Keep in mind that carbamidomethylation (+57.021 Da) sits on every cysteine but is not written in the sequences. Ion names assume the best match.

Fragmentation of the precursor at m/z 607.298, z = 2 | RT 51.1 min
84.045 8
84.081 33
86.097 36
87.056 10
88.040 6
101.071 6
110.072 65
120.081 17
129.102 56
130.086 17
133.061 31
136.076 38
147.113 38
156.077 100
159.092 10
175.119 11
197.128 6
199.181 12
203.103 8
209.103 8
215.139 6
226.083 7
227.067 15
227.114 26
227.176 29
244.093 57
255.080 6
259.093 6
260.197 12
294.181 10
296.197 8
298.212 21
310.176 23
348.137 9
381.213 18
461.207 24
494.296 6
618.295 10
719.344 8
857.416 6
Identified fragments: 156.077 [y1 +H] | 227.114 [y2 +A] | 857.416 [y7] | 244.093 [b2 +DQ] | 209.103 [y2-H2O] | 226.083 [b2-H2O] | 227.067 [b2-NH3] | 88.040 [a1] | 84.045 [imm E-H2O] | 84.081 [imm K-NH3] | 86.097 [imm L/I] | 101.071 [imm Q] | 110.072 [imm H]
Proposed sequence: DQIKEEMLAH (90%)
Cleavages seen: 4 of 9
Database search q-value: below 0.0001
Observed mass: 1212.581 Da
Stretches of unproven order: D1-Q2, K4-L8

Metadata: Source organism: Staphylococcus aureus. The sample: strain: SA191REV (sequence type 239); material: cells; medium: LB. The digestion used trypsin. Run on Q Exactive HF.